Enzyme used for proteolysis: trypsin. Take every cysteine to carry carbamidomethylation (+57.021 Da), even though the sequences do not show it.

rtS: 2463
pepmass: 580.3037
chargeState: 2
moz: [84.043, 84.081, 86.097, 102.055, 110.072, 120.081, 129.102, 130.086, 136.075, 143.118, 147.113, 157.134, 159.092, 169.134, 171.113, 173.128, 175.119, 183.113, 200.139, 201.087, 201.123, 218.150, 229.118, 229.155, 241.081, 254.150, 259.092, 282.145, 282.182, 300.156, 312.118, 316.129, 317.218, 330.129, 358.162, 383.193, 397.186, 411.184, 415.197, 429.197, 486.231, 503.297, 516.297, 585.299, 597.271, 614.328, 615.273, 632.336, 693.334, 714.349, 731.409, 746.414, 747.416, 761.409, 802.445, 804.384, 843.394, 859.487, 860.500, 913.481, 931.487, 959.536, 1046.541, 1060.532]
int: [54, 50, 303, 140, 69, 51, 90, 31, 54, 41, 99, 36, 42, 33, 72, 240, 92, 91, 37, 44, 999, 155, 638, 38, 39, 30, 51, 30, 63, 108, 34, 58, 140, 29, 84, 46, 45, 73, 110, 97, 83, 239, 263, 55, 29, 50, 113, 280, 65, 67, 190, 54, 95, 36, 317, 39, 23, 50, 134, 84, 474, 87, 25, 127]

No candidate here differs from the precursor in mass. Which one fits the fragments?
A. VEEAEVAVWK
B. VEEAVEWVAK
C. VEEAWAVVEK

The answer is B. b and y ions matched in the spectrum: 9 for A, 13 for B and 9 for C.

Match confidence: 99%
Fragment annotation:
ion	m/z
immonium E-H2O	84.043
immonium K-NH3	84.081
immonium E	102.055
y1-H2O	129.102
y1-NH3	130.086
internal-AV-CO	143.118
y1	147.113
immonium W	159.092
internal-AV	171.113
y2-H2O	200.139
internal-EA	201.087
a2	201.123
y2	218.150
b2	229.118
internal-EE-H2O	241.081
internal-EE	259.092
internal-EAV-H2O	282.145
internal-EAV	300.156
internal-EEA-H2O	312.118
internal-EW	316.129
y3	317.218
internal-EEA	330.129
b3	358.162
internal-VEW-H2O	397.186
b4-H2O	411.184
internal-VEW	415.197
b4	429.197
internal-AVEW	486.231
y4	503.297
y5-H2O	614.328
y5	632.336
y6	731.409
y7	802.445
b7	843.394
y8-H2O	913.481
y8	931.487
y9	1060.532